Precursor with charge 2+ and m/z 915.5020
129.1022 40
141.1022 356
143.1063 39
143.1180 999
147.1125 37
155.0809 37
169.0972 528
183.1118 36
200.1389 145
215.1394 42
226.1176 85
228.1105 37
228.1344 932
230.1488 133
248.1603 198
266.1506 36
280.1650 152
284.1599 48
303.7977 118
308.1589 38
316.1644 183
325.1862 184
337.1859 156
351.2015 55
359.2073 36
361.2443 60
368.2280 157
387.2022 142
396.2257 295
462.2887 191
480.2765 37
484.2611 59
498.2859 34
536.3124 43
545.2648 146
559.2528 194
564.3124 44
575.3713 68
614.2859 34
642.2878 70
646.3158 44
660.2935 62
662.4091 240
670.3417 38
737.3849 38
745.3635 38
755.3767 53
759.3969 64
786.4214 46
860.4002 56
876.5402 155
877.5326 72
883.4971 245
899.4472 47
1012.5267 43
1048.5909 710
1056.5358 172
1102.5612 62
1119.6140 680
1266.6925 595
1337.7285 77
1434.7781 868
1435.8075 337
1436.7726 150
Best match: (cam)-IGPAPAFAGDTISLTITK - 0.75; anything else - 0.25
Interpreted peaks:
| m/z | ion |
|---|---|
| 147.1125 | y1 |
| 248.1603 | y2 |
| 361.2443 | y3 |
| 462.2887 | y4 |
| 575.3713 | y5 |
| 662.4091 | y6 |
| 876.5402 | y8 |
| 1048.5909 | y10 |
| 1119.6140 | y11 |
| 1266.6925 | y12 |
| 1337.7285 | y13 |
| 1434.7781 | y14 |
| 228.1344 | b2 |
| 325.1862 | b3 |
| 396.2257 | b4 |
| 564.3124 | b6 |
| 129.1022 | y1-H2O |
| 230.1488 | y2-H2O |
| 143.1180 | a1 |
| 200.1389 | a2 |
| 368.2280 | a4 |
| 141.1022 | internal PA-CO |
| 155.0809 | internal GP |
| 169.0972 | internal PA |
| 215.1394 | internal TI |
| 226.1176 | internal GPA |
| 266.1506 | internal PAP |
| 316.1644 | internal PAF |
| 337.1859 | internal PAPA |
| 387.2022 | internal APAF |
| 559.2528 | internal PAFAGD |

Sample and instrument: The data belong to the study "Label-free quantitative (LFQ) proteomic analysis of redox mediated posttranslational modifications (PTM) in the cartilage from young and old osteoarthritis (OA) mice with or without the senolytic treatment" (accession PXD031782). Origin (species): Mus musculus. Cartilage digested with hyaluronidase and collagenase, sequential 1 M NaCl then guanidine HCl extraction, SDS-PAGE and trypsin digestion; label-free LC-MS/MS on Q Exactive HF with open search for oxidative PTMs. Experimental condition: strain: C57BL/6; material: knee joint cartilage; health: osteoarthritis (anterior cruciate ligament transection). Digestion: trypsin. Measurements were performed with Q Exactive HF as the instrument.